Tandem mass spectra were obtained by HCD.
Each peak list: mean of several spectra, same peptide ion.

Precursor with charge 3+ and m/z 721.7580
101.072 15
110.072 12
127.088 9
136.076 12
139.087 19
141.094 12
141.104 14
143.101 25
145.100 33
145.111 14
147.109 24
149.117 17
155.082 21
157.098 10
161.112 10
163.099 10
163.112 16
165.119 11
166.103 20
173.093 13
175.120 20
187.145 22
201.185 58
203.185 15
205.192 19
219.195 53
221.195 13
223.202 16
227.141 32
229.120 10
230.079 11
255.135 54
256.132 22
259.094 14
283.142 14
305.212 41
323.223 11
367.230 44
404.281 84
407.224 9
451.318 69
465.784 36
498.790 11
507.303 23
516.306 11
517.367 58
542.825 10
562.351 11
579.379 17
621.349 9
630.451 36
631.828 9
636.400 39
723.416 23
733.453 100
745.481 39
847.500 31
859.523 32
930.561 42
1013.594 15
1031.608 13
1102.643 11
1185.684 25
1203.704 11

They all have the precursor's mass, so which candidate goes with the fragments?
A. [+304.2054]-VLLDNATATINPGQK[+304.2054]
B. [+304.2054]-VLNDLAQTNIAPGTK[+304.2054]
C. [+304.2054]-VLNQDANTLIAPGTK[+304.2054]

Answer: A, [+304.2054]-VLLDNATATINPGQK[+304.2054]. Matched b and y ions per candidate: 14 for A, 5 for B and 3 for C.

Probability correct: 99%
Fragment ions: 101.07 (imm(Q)), 127.09 (internal PG-CO), 145.10 (internal AT-CO), 155.08 (internal PG), 173.09 (internal AT), 229.12 (internal LD), 230.08 (internal DN), 283.14 (internal PGQ), 305.21 (intact tag), 367.23 (y4^2+), 404.28 (b1), 451.32 (y1), 517.37 (b2), 562.35 (y2-NH3), 579.38 (y2), 630.45 (b3), 636.40 (y3), 733.45 (y4), 745.48 (b4), 847.50 (y5), 859.52 (b5), 930.56 (b6), 1013.59 (b7-H2O), 1031.61 (b7), 1102.64 (b8), 1185.68 (b9-H2O)